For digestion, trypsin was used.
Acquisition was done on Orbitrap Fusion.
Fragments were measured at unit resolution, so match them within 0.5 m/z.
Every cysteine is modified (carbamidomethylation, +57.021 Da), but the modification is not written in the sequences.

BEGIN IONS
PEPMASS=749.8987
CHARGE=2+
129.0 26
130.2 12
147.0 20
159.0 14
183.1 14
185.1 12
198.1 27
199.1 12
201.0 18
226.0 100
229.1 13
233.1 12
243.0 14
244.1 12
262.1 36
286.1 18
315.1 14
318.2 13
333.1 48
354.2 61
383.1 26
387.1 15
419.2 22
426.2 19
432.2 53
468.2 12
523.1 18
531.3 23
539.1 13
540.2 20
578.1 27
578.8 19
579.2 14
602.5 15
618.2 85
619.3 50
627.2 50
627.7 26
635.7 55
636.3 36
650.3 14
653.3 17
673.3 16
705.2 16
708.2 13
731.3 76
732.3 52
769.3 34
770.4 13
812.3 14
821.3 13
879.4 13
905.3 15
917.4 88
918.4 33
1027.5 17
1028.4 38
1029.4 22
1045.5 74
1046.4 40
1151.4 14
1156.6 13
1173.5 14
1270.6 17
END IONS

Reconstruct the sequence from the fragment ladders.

Precursor: m/z 749.8987; charge: 2+; neutral mass: 1497.783 Da.

Start at 19.018 (water plus a proton) and follow the y series from the C-terminus:
y1 147.0: +128.0 = K/Q
y2 262.1: +115.1 = D
y3 333.1: +71.0 = A
y4 432.2: +99.1 = V
y5 531.3: +99.1 = V
y6 618.2: +86.9 = S
y7 731.3: +113.1 = L/I
y8 917.4: +186.1 = W
y9 1045.5: +128.1 = K/Q
y10 1173.5: +128.0 = K/Q
y11 1270.6: +97.1 = P
Remainder from the last y ion to MH+: 228.2 = a gap consistent with D + L/I, or E + V, or M + P, or N + N

These steps get as far as [gap 228.2]P(K/Q)(K/Q)WLSVVAD(K/Q), leaving the gaps open. Read L as L or I.

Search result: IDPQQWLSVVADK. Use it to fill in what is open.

228.2: ID, 228.111 by calculation
Total: 1497.783 Da calculated, 1497.783 Da from the precursor.

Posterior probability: 0.99
What each peak is:
y1: 147.0
y2: 262.1
y3: 333.1
y4: 432.2
y5: 531.3
y6: 618.2
y7: 731.3
y8: 917.4
y9: 1045.5
y9++: 523.1
y10: 1173.5
y11: 1270.6
y11++: 635.7
b2: 229.1
y1-H2O: 129.0
y3-H2O: 315.1
y9-H2O: 1027.5
y9-NH3: 1028.4
y10-NH3: 1156.6
a2: 201.0
a4: 426.2
imm(W): 159.0
y8 13C: 918.4
y9-NH3 13C: 1029.4
y9 13C: 1046.4